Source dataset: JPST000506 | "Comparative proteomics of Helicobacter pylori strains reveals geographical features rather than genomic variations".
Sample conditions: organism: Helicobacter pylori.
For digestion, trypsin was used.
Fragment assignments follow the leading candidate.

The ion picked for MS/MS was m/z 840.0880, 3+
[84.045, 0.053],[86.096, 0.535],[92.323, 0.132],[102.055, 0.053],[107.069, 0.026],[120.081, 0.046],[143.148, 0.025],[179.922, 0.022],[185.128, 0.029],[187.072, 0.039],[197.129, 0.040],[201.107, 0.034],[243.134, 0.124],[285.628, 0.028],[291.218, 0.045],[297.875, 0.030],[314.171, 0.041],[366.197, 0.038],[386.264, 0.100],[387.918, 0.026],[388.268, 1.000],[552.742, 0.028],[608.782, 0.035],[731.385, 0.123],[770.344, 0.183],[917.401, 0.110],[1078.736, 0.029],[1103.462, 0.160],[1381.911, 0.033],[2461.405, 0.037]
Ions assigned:
| m/z | ion |
|---|---|
| 291.218 | y1 +K(itraq4) |
| 388.268 | y2 +P |
| 770.344 | b5 |
| 917.401 | b6 +F |
| 1103.462 | b8 +GE |
| 185.128 | internal-AI |
| 187.072 | internal-GE |
| 243.134 | internal-EI |
| 314.171 | internal-IEA |
| 84.045 | imm(E-H2O) |
| 86.096 | imm(L/I) |
| 102.055 | imm(E) |
| 120.081 | imm(F) |
Suggested sequence: (itraq4)-EYFGEFGEIEAIELPM(ox)DPK(itraq4)
Match probability: 0.90
Mods: an iTRAQ 4-plex tag on the N-terminus, oxidation on M16 and an iTRAQ 4-plex tag on K19; Elemental formula: C110[13C]6H172N22[15N]2O36S